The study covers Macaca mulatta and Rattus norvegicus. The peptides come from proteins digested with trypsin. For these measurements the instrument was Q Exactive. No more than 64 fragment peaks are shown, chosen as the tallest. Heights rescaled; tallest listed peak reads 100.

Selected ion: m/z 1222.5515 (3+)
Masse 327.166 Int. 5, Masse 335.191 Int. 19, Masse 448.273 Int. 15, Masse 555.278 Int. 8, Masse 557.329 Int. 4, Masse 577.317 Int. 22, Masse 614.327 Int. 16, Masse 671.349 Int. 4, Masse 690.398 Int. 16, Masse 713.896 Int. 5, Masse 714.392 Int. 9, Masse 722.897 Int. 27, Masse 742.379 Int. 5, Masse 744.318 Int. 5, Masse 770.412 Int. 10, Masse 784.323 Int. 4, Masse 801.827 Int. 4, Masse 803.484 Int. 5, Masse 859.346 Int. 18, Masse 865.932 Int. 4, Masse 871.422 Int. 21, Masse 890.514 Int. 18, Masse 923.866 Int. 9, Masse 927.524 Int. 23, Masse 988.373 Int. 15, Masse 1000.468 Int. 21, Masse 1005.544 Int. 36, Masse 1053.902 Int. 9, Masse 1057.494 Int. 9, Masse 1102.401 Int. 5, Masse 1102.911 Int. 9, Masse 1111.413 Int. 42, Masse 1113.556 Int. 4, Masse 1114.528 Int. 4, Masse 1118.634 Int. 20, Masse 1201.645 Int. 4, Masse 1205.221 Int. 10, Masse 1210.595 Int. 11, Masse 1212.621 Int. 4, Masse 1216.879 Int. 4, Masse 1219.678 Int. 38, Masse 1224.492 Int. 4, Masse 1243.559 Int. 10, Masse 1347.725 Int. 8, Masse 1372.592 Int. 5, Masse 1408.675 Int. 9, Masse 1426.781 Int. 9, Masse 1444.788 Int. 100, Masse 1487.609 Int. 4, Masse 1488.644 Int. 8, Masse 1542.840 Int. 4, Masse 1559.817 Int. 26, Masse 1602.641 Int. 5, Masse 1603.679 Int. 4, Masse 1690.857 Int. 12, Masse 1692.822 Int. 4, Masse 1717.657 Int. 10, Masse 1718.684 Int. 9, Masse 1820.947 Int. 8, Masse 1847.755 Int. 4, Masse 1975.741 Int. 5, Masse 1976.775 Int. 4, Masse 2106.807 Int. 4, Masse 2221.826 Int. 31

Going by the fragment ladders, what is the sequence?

Precursor neutral mass is 3664.633 Da (m/z 1222.5515, charge state 3+).

y ladder, read from the C-terminal end, beginning with water plus a proton (19.018):
y? 335.191: +316.173 = a gap, left open
y? 448.273: +113.082 = L/I
y? 577.317: +129.044 = E
y? 690.398: +113.081 = L/I
y? 803.484: +113.086 = L/I
y? 890.514: +87.030 = S
y? 1005.544: +115.030 = D
y? 1118.634: +113.090 = L/I
y? 1219.678: +101.044 = T
y? 1347.725: +128.047 = Q
y? 1444.788: +97.063 = P
y? 1559.817: +115.029 = D
y? 1690.857: +131.040 = M
From the final y ion to the whole peptide (MH+): 1974.78 = a gap, left open

Beginning at a proton (1.007), read the b ions from the N-terminus:
b? 614.327: +613.320 = a gap, left open
b? 671.349: +57.022 = G
b? 742.379: +71.030 = A
b? 871.422: +129.043 = E
b? 1000.468: +129.046 = E
b? 1057.494: +57.026 = G
b? 1114.528: +57.034 = G
b? 1243.559: +129.031 = E
b? 1372.592: +129.033 = E
b? 1487.609: +115.017 = D
b? 1602.641: +115.032 = D
b? 1717.657: +115.016 = D
b? 1975.741: +258.084 = tentatively E + E
b? 2221.826: +246.085 = a gap consistent with D + M, or M(+15.99) + V

From these steps alone: [gap 613.320]GAEEGGEEDDD[gap 258.084]MDPQTLDSLLEL[gap 316.173]. Read L as L or I.

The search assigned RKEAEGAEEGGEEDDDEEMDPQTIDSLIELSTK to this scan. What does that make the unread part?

Gap 613.320 -> RKEAE (613.318)
Gap 258.084 -> EE (258.085)
Gap 316.173 -> STK (316.175)
The whole peptide comes to 3664.606 Da, against 3664.633 measured.

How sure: 0.90
Interpreted peaks: y13+ (1444.788) | b20++ (1111.413) | y11+ (1219.678) | y9+ (1005.544) | b20+ (2221.826) | y13++ (722.897) | y14+ (1559.817) | y5+ (577.317) | b9+ (1000.468) | b8+ (871.422) | y10+ (1118.634) | y3+ (335.191) | b16++ (859.346) | y8+ (890.514) | b5+ (614.327) | y6+ (690.398) | y4+ (448.273) | b18++ (988.373) | y15+ (1690.857) | b12+ (1243.559) | b16+ (1717.657) | y13-H2O+ (1426.781) | b20-NH3++ (1102.911) | b19++ (1053.902) | y13-NH3++ (714.392) | b17++ (923.866) | b10+ (1057.494) | y12+ (1347.725) | int PQTID (555.278) | b6-H2O++ (327.166) | y13-H2O++ (713.896) | b15+ (1602.641) | b18+ (1975.741) | b13+ (1372.592) | b14++ (744.318) | y7+ (803.484) | b20-H2O++ (1102.401) | b7+ (742.379) | b15++ (801.827) | b19+ (2106.807) | b11+ (1114.528) | y11-H2O+ (1201.645) | b14+ (1487.609) | prec-NH3+++ (1216.879) | b6+ (671.349)